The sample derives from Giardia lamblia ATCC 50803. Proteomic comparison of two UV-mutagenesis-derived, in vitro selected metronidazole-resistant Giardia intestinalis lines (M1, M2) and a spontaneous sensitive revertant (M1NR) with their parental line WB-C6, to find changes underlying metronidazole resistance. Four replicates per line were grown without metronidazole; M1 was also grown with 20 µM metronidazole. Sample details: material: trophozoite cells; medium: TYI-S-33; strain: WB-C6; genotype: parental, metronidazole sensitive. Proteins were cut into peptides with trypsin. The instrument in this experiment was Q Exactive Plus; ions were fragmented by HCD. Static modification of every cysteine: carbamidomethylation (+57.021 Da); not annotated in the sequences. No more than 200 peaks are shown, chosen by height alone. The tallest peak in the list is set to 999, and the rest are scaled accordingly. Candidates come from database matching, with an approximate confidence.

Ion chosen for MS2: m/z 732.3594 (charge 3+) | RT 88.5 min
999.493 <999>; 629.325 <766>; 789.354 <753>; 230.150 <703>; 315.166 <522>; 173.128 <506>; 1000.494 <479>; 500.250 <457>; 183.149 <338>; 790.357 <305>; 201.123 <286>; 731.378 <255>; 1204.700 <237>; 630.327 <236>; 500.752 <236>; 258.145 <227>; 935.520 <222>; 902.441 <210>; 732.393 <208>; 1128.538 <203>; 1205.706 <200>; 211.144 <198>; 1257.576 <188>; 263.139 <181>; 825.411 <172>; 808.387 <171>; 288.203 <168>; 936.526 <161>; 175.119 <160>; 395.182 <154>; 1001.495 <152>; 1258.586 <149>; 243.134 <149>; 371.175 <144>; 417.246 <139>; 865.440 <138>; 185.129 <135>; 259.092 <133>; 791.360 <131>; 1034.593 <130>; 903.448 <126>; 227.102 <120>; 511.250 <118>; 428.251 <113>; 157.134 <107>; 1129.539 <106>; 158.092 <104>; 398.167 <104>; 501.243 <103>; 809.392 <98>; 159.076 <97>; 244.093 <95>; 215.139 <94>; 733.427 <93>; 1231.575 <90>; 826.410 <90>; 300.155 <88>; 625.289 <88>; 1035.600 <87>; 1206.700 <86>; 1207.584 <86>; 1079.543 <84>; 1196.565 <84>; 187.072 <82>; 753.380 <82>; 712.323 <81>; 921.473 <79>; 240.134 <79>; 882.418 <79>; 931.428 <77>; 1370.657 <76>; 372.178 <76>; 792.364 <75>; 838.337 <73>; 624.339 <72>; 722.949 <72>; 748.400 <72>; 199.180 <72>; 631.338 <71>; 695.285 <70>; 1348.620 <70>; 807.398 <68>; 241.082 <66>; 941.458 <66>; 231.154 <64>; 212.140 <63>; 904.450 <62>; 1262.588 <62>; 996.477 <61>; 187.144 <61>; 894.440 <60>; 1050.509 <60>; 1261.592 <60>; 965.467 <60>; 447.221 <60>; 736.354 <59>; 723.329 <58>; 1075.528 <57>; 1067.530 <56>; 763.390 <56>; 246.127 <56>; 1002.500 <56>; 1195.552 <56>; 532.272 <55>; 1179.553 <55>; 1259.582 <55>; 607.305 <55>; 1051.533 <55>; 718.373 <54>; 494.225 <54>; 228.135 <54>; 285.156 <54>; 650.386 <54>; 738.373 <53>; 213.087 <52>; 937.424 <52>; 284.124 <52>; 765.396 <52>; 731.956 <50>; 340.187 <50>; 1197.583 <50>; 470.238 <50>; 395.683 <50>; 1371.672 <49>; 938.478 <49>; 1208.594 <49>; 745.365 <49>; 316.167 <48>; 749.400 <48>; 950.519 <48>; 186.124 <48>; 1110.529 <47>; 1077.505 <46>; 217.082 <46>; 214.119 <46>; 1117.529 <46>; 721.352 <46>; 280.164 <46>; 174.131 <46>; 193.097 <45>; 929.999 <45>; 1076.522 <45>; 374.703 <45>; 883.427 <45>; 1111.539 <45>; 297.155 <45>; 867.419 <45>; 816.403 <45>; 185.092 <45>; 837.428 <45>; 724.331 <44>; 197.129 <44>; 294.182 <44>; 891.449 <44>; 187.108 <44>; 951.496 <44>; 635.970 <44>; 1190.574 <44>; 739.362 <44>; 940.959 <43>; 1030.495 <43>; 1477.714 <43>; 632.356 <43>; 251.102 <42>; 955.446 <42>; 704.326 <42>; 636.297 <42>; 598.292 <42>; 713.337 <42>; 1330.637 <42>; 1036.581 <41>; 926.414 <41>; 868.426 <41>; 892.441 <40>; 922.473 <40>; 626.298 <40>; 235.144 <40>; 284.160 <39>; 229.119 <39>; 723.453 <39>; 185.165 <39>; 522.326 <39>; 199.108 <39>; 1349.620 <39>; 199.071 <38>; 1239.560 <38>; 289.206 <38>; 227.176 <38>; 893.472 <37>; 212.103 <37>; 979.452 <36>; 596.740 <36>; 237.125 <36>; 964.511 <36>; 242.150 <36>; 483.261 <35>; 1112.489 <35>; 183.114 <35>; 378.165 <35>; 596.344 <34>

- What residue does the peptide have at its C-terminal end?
  The residue is arginine (R).

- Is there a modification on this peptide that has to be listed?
  None to report.

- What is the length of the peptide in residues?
  The peptide has 19 residues.

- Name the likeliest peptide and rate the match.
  {"SLNPEGNLLEEPICPDELR": 0.99}

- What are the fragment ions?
  158.092 = y1-NH3; 159.076 = int(EG-CO); 173.128 = a2; 174.131 = a2 isotope; 175.119 = y1; 183.114 = b2-H2O; 183.149 = int(PI-CO); 185.092 = int(PD-CO); 187.072 = int(EG); 199.108 = int(PE-CO); 199.180 = int(LL-CO); 201.123 = b2; 211.144 = int(PI); 212.103 = int(NP); 213.087 = int(PD); 215.139 = int(LE-CO); 227.102 = int(PE); 227.176 = int(LL); 228.135 = int(LN); 241.082 = int(EE-H2O); 243.134 = int(LE); 259.092 = int(EE); 284.124 = int(PEG); 285.156 = int(GNL); 288.203 = y2; 289.206 = y2 isotope; 297.155 = b3-H2O; 315.166 = b3; 316.167 = b3 isotope; 340.187 = int(EPI); 371.175 = int(PIC); 372.178 = int(LEE); 395.182 = y6^2+; 395.683 = y6^2+ isotope; 398.167 = int(NPEG); 417.246 = y3; 500.250 = y8^2+; 500.752 = y8^2+ isotope; 511.250 = int(PEGNL); 532.272 = y4; 624.339 = int(PEGNLL); 629.325 = y5; 630.327 = y5 isotope; 712.323 = b7; 789.354 = y6; 790.357 = y6 isotope; 791.360 = y6 2nd isotope; 792.364 = y6 3rd isotope; 807.398 = b8-H2O; 808.387 = b8-NH3; 809.392 = b8-NH3 isotope; 825.411 = b8; 826.410 = b8 isotope; 902.441 = y7; 903.448 = y7 isotope; 904.450 = y7 2nd isotope; 921.473 = b9-NH3; 922.473 = b9-NH3 isotope; 940.959 = y16^2+; 941.458 = y16^2+ isotope; 999.493 = y8; 1000.494 = y8 isotope; 1001.495 = y8 2nd isotope; 1002.500 = y8 3rd isotope; 1050.509 = b10-NH3; 1067.530 = b10; 1110.529 = y9-H2O; 1111.539 = y9-H2O isotope; 1128.538 = y9; 1129.539 = y9 isotope; 1179.553 = b11-NH3; 1239.560 = y10-H2O; 1257.576 = y10; 1258.586 = y10 isotope; 1259.582 = y10 2nd isotope; 1370.657 = y11; 1371.672 = y11 isotope

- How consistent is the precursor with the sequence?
  m/z (calc) = 732.3598; error = -0.6 ppm.

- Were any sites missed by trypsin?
  It has none.

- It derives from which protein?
  Arginine deiminase (GL50803_00112103, E2RU36, Giardia intestinalis), residues 39 to 57.

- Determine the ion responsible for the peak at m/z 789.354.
  It is y6 at m/z 789.354: the last 6 residues (CPDELR), charge 1+.